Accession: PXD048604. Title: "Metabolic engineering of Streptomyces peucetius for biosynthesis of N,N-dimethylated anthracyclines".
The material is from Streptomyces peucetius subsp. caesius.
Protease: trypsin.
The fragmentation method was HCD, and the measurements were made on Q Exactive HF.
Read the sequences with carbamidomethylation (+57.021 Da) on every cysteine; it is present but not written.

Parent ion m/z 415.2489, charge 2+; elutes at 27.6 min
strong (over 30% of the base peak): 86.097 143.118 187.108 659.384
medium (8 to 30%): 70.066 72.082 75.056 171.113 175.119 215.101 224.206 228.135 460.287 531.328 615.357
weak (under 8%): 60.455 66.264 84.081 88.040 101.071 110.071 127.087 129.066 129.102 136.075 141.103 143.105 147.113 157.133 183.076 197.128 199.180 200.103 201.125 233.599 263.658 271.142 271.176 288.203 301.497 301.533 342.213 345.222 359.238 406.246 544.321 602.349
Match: GIGAATAIR
Conf.: 98%
Could also be: none close
PTMs: none
Elemental formula: C35H64N12O11
Monoisotopic mass: 828.4818 Da
Intensity explained: 57%
Cleavages seen: 7 of 8
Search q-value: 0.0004
Fragment ions:
- 143.118: a2
- 86.097: immonium L/I
- 659.384: y7
- 171.113: b2
- 531.328: y5
- 175.119: y1
- 228.135: b3
- 460.287: y4
- 406.246: precursor-H2O^2+
- 271.176: y2-NH3
- 200.103: int GAA
- 359.238: y3
- 101.071: int GA-CO
- 288.203: y2
- 342.213: y3-NH3
- 129.066: int GA